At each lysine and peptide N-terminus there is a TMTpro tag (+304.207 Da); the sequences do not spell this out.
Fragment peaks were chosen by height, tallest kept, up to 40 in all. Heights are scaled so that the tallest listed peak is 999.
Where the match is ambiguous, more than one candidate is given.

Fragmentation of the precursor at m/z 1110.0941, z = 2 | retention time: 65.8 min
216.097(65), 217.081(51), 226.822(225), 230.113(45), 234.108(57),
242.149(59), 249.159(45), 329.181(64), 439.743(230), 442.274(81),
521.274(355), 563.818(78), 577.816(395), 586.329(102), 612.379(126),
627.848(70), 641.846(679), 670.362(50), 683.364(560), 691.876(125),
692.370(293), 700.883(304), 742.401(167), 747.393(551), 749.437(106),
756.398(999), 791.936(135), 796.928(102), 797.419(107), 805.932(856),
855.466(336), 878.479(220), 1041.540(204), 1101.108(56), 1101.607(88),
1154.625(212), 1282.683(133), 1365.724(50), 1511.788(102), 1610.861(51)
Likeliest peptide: HGLHEYLQTQVVYLQS
How sure: very strong
Molecular formula: C95[13C]7H156N24[15N]2O29; Theoretical neutral mass: 2218.1707 Da; Precursor mass error: +1.3 ppm; Intensity explained: 72%; Bonds covered: 12 of 15; Residues the ladder does not order: G2-L3, Y13-L14, Q15-S16
Ion assignments:
216.10  y2-H2O
217.08  y2-NH3
230.11  internal QT
234.11  y2
242.15  internal LQ
329.18  y3-H2O
442.27  b1
612.38  b3
641.85  b8++
683.36  b9-H2O++
692.37  b9++
747.39  b10-H2O++
749.44  b4
756.40  b10++
796.93  b11-H2O++
797.42  b11-NH3++
805.93  b11++
855.47  b12++
878.48  b5
1041.54  b6
1154.63  b7
1282.68  b8
1365.72  b9-H2O
1511.79  b10
1610.86  b11

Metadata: The proteins were cleaved with trypsin. Which instrument? Orbitrap Fusion Lumos.